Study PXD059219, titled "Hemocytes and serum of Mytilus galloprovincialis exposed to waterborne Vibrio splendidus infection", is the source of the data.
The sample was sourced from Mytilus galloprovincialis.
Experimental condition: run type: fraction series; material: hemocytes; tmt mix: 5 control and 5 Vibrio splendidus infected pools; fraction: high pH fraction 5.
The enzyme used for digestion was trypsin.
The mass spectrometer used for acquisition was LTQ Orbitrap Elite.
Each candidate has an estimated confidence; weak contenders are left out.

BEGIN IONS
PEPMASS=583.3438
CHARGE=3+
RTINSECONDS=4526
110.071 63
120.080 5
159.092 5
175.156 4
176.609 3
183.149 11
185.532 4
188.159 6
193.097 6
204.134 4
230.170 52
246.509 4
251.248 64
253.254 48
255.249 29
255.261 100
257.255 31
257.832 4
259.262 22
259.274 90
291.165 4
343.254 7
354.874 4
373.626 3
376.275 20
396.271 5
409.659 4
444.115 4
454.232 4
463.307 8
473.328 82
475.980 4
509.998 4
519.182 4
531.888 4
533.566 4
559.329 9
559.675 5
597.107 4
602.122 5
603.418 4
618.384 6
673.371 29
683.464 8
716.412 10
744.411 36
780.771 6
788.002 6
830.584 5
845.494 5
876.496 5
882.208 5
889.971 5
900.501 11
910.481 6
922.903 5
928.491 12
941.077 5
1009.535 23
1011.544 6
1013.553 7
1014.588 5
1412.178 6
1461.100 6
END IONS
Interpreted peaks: 376.28 is y1 +K(+229.16), 473.33 is y2 +P, 683.46 is y4 +PI, 343.25 is b1 +(+229.16)-L, 559.33 is b3 +SE, 673.37 is b4 +N, 744.41 is b5 +A, 928.49 is b7 +PS, 910.48 is b7-18, 716.41 is a5, 900.50 is a7, 110.07 is imm H, 230.17 is cleaved tag
Peptide call: (+229.16)-LSENAPSHPIPK(+229.16) - almost certain, 99%
PTMs: a TMT 6/10/11-plex tag on the N-terminus and a TMT 6/10/11-plex tag on K12
Formula: C73[13C]8H132N18[15N]2O22
Theoretical neutral mass: 1747.0034 Da
Error: +3.5 ppm
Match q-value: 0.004
Source protein: Myosin I (MGAL_10B069192, A0A8B6C3L8)
Protein's organism: Mytilus galloprovincialis
Residues whose order the peaks leave open: S2-E3, P6-S7, P9-I10